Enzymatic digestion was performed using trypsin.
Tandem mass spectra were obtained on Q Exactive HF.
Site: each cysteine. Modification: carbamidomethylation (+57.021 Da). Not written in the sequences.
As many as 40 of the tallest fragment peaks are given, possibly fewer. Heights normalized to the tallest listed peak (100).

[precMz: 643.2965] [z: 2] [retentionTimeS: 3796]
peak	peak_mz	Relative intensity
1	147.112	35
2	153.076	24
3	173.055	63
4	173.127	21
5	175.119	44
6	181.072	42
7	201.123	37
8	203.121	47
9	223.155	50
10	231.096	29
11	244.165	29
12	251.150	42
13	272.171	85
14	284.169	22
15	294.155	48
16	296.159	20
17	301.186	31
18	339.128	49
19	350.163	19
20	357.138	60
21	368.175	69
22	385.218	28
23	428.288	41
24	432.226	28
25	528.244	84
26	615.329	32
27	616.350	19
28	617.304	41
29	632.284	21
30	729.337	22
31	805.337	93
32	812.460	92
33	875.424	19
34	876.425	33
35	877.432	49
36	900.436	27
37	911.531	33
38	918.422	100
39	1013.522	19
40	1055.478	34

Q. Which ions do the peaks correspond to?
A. 147.112 y1; 203.121 a2; 244.165 y2; 301.186 y3; 350.163 b3-H2O; 368.175 b3; 432.226 y4; 528.244 y9^2; 805.337 y7; 918.422 y8; 1055.478 y9

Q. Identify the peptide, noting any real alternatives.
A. MVHIDEEMGPK
Certainty: very strong

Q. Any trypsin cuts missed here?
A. None.